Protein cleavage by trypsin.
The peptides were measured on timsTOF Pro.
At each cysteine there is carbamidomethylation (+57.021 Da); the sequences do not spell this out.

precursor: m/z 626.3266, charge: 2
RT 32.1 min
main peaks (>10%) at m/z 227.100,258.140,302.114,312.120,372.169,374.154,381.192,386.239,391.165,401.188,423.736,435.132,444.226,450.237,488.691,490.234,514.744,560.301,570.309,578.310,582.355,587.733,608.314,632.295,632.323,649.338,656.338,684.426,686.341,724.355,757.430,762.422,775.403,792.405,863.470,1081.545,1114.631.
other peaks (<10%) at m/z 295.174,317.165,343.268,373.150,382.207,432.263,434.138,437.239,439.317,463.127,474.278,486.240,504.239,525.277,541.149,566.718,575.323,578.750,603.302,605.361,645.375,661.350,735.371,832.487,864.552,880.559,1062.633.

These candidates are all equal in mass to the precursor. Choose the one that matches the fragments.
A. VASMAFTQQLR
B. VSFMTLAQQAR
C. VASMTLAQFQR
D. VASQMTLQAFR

(C)
Matched b and y ion counts: 4 for A, 0 for B, 8 for C and 2 for D.

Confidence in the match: 99%
What each peak is: [(649.338, "y5"), (762.422, "y6"), (578.310, "y4"), (1081.545, "y9"), (863.470, "y7"), (258.140, "b3"), (490.234, "b5"), (450.237, "y3"), (656.338, "b7-H2O"), (391.165, "int(ASMT)"), (632.323, "y5-NH3")]